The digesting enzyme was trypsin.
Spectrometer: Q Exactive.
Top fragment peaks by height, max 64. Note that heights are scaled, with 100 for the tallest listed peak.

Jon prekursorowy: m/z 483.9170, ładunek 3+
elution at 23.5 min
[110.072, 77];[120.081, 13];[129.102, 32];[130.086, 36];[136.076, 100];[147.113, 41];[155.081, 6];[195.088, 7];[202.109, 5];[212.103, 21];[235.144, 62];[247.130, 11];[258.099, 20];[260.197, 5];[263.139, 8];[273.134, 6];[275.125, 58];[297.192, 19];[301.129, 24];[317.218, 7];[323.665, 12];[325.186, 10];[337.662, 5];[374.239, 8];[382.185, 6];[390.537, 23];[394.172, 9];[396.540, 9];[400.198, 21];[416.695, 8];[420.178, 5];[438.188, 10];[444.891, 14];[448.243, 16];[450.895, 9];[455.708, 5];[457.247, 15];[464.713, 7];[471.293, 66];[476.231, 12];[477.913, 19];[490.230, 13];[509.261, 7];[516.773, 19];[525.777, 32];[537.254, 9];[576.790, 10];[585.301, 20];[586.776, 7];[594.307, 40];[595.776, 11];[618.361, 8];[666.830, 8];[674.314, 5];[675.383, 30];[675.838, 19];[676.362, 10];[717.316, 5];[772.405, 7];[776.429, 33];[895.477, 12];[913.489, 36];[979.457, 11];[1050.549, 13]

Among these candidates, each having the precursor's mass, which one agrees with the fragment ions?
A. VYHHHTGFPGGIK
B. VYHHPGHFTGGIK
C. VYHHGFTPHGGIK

A; VYHHHTGFPGGIK.

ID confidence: 0.99
Peak annotations: {"immonium H": 110.07, "immonium F": 120.08, "y1-H2O": 129.10, "y1-NH3": 130.09, "immonium Y": 136.08, "y1": 147.11, "int. PG": 155.08, "int. PGG": 212.10, "a2": 235.14, "int. HH-CO": 247.13, "y2": 260.20, "b2": 263.14, "int. YH-CO": 273.13, "int. HH": 275.13, "int. YH": 301.13, "y3": 317.22, "int. PGGI": 325.19, "b5 2+": 337.66, "y4": 374.24, "b3-H2O": 382.19, "y11 3+": 396.54, "b3": 400.20, "b7 2+": 416.70, "int. YHH": 438.19, "y9-H2O 2+": 448.24, "y12 3+": 450.90, "y9 2+": 457.25, "y5": 471.29, "p-H2O 3+": 477.91, "b8 2+": 490.23, "a4": 509.26, "y10-H2O 2+": 516.77, "y10 2+": 525.78, "b4": 537.25, "y11-H2O 2+": 585.30, "b11-H2O 2+": 586.78, "y11 2+": 594.31, "b11 2+": 595.78, "y6": 618.36, "y12-H2O 2+": 666.83, "b5": 674.31, "y7": 675.38, "y12 2+": 675.84, "y8": 776.43, "y9-H2O": 895.48, "y9": 913.49, "b8": 979.46, "y10": 1050.55}